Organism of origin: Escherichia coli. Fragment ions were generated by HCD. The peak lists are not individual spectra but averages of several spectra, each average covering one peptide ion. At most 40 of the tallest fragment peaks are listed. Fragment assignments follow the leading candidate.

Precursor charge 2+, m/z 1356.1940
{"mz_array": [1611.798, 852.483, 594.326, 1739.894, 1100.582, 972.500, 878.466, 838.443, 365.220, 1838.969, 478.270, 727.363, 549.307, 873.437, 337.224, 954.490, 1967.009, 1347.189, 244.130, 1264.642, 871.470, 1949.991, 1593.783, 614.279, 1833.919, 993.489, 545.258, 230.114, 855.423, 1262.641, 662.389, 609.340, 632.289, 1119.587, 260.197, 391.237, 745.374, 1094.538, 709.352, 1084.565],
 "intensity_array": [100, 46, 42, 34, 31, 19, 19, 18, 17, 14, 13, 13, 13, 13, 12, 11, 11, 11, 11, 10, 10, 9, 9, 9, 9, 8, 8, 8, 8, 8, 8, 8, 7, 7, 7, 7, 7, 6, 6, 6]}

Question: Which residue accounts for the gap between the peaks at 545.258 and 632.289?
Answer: The residue mass of serine (S) is 87.032, which matches the gap of 87.031.

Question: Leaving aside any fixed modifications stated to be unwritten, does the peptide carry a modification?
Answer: No, nothing to report.

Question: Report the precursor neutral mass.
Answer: (m/z − 1.00728) × 2 = 2710.373 Da.

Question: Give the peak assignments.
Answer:
y15 1611.80
y16 1739.89
b10 972.50
y8 878.47
y17 1838.97
y4 478.27
b8-H2O 727.36
y5 549.31
b9 873.44
b10-H2O 954.49
y18 1967.01
precursor-H2O(2+) 1347.19
y12 1264.64
y18-NH3 1949.99
y15-H2O 1593.78
b7-H2O 614.28
b18 1833.92
y9 993.49
b6 545.26
b9-H2O 855.42
y6 662.39
b7 632.29
y21(2+) 1119.59
y2 260.20
y3 391.24
b8 745.37
y10 1094.54

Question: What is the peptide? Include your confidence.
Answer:
* STGVEASIQVKPSYGLTDSEIASMIK	very high, 99%

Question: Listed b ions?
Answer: b6, b7, b8, b9, b10 and b18.

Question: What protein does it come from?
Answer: Chaperone protein HscA (hscA, P0A6Z1), residues 489 to 514.